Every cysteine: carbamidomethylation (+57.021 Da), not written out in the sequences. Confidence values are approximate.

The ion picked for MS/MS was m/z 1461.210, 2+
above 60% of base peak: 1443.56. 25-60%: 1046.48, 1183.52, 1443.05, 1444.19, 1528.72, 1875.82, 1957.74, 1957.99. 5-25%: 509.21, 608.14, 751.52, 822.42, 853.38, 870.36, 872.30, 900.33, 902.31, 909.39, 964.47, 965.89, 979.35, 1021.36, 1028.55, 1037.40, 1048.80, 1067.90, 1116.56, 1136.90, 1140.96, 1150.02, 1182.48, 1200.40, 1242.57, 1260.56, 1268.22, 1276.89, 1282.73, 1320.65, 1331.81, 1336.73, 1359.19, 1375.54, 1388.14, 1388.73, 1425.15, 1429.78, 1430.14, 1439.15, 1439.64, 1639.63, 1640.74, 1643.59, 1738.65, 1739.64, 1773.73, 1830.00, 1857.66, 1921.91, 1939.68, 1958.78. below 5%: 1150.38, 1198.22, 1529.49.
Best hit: GFGFITPEDGKEDVFVHHSAIEGTGFK 0.99
Mods: none
Intensity explained: 47%
Backbone bonds with an ion: 16 of 26
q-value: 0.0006
Observed mass: 2920.405 Da
Fragment assignments:
y5 509.21
y7 751.52
y8 822.42
y9 909.39
b9 964.47
y18++ 979.35
b10 1021.36
y10 1046.48
y21-H2O++ 1140.96
y21++ 1150.02
y11 1183.52
y22++ 1200.40
b12-H2O 1260.56
y12 1282.73
y25++ 1359.19
b13-H2O 1375.54
b26++ 1388.14
y13 1429.78
y14 1528.72
b15 1639.63
y15 1643.59
b16 1738.65
b16 isotope 1739.64
b17-H2O 1857.66
b17 1875.82
y18 1957.99

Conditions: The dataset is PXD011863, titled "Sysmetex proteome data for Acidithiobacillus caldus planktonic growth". In terms of species, the sample is from Acidithiobacillus caldus. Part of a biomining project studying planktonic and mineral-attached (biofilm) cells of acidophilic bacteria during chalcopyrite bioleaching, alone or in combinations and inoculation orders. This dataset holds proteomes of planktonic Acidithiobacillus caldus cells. Sample conditions: material: planktonic cells. Protease for the digest: trypsin. The experiment used LTQ Orbitrap Elite as its mass spectrometer. The fragment scans are low resolution (about ±0.5 m/z).